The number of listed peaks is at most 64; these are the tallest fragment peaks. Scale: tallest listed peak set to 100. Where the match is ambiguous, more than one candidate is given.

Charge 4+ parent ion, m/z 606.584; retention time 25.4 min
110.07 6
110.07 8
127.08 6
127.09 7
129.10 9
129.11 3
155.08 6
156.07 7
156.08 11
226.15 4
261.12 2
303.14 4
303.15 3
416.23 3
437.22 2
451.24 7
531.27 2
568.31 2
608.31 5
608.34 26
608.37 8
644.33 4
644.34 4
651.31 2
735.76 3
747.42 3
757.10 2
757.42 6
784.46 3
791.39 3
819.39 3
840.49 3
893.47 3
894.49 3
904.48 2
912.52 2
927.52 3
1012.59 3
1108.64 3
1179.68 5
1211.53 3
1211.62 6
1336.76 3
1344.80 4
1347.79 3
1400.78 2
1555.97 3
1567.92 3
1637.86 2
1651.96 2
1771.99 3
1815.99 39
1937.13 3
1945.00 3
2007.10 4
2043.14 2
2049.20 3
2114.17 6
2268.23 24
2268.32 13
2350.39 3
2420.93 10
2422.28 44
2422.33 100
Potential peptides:
1) GPPKLDIRKEEKQIM(+15.99)IDIFH, 99%
Modifications: oxidation on M15 | Formula: C109H179N29O31S | Backbone bonds with an ion: 10 of 19 | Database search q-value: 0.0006 | Protein: Interferon gamma receptor 1 (IFNGR1, P15260) | Protein's organism: Homo sapiens | Stretches of unproven order: G1-P2, P3-D6, R8-Q13
Annotated peaks: {"156.08": "y1 +H", "303.14": "y2 +F", "416.23": "y3 +I", "531.27": "y4 +D", "644.34": "y5 +I", "791.39": "y6 +M(+15.99)", "904.48": "y7 +I", "568.31": "y13 3+", "1815.99": "y14 +I", "757.10": "y18 3+", "155.08": "b2 +GP", "608.34": "b6", "2268.23": "b19", "127.09": "a2", "110.07": "imm H", "129.11": "imm R"}

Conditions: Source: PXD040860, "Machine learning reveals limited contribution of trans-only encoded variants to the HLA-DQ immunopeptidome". Origin (species): Homo sapiens. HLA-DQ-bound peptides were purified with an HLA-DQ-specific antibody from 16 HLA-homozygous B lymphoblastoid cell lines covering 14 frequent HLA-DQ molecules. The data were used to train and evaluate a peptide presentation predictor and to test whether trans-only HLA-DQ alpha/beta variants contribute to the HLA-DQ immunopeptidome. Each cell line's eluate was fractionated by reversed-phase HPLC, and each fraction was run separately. Recorded for this sample: run type: fraction series; strain: IHW09023; material: HLA-homozygous B lymphoblastoid cells; medium: RPMI with 15% fetal bovine serum and sodium pyruvate; extract: HLA-DQ-bound peptides (SPVL3 antibody affinity eluate); fraction: RP-HPLC fraction 26. No protease was used to prepare these peptides. The peptides were measured on TripleTOF 5600.